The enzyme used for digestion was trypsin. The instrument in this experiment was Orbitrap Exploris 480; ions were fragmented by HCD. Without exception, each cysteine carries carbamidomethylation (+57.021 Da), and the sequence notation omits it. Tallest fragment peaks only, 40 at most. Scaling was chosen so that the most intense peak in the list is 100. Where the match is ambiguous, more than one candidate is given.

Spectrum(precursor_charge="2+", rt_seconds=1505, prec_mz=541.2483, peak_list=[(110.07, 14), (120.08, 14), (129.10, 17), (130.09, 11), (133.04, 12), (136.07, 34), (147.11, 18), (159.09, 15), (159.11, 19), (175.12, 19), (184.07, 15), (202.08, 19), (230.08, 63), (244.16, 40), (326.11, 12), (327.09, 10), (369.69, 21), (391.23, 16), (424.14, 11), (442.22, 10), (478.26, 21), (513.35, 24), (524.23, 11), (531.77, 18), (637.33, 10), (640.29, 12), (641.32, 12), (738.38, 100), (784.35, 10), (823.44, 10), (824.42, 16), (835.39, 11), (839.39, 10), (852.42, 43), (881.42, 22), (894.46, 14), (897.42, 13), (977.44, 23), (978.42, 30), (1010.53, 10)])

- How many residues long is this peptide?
  Peptide length = 9 residues.

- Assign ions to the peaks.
  147.11 y1 +K; 244.16 y2 +P; 391.23 y3 +F; 478.26 y4 +S; 641.32 y5 +Y; 738.38 y6 +P; 369.69 y6++; 852.42 y7 +N; 230.08 b2 +ND; 129.10 y1-H2O; 130.09 y1-NH3; 835.39 y7-NH3; 326.11 b3-H2O; 327.09 b3-NH3; 424.14 b4-NH3; 202.08 a2; 120.08 imm F; 136.07 imm Y

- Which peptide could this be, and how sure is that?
  1. NDNPYSFPK (prob. 0.99)

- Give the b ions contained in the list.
  b2.

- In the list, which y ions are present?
  y1, y2, y3, y4, y5, y6 and y7.

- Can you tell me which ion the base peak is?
  Ion: y6. m/z: 738.38. Corresponds to the last 6 residues (PYSFPK), charge 1+.